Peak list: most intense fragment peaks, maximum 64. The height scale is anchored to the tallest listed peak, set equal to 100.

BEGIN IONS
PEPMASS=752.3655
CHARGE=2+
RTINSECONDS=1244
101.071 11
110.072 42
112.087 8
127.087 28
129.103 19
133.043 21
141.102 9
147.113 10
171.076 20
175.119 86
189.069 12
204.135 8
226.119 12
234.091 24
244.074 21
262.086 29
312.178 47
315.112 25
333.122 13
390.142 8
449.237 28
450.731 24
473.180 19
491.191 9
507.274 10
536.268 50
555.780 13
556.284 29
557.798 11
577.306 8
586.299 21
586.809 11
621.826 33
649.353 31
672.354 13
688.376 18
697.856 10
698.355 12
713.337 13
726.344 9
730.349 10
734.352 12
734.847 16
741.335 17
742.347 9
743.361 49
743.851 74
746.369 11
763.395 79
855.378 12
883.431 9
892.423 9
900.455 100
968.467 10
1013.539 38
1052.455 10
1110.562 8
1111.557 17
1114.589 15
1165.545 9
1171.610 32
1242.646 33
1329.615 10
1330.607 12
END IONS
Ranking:
- C[Carbamidomethyl]TAGTLHNLSHHR - 99%
Modified residues: carbamidomethylation on C1; Elemental formula: C61H98N24O19S; Monoisotopic mass: 1502.7161 Da; Error: +0.2 ppm; Share of listed intensity explained: 75%; Cleavages seen: 12 of 12; Observed mass: 1502.716 Da
Fragment annotation:
110.07: immonium H
112.09: immonium R-NH3
133.04: a(1)
175.12: y(1)
234.09: a(2)
244.07: b(2)-H2O
262.09: b(2)
312.18: y(2)
315.11: b(3)-H2O
333.12: b(3)
390.14: b(4)
449.24: y(3)
450.73: y(7) 2+
473.18: b(5)-H2O
491.19: b(5)
507.27: y(8) 2+
536.27: y(4)
557.80: y(9) 2+
577.31: y(10)-H2O 2+
621.83: y(11) 2+
649.35: y(5)
672.35: y(12) 2+
713.34: a(7)
741.34: b(7)
743.36: parent-H2O 2+
743.85: parent-NH3 2+
746.37: y(6)-NH3
763.40: y(6)
855.38: b(8)
883.43: y(7)-NH3
900.46: y(7)
968.47: b(9)
1013.54: y(8)
1114.59: y(9)
1171.61: y(10)
1242.65: y(11)
1329.62: b(12)
1330.61: b(12) M+1

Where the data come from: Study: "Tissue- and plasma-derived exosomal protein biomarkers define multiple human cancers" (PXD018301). The study's record names Homo sapiens and Mus musculus. The study profiles the proteome of exosomes and exomeres from cancer cell lines, tissue explants, plasma and other bodily fluids to find pan-exosome markers and cancer-specific exosomal protein biomarkers. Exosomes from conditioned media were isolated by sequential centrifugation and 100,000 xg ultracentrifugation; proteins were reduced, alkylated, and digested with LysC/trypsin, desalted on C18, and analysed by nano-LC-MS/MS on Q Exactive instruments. Experimental condition: strain: 4T1 (breast cancer cell line); material: exosomes from cell culture supernatant; extract: sequential ultracentrifugation, tryptic digest. Enzyme used for proteolysis: trypsin. The method of fragmentation was HCD.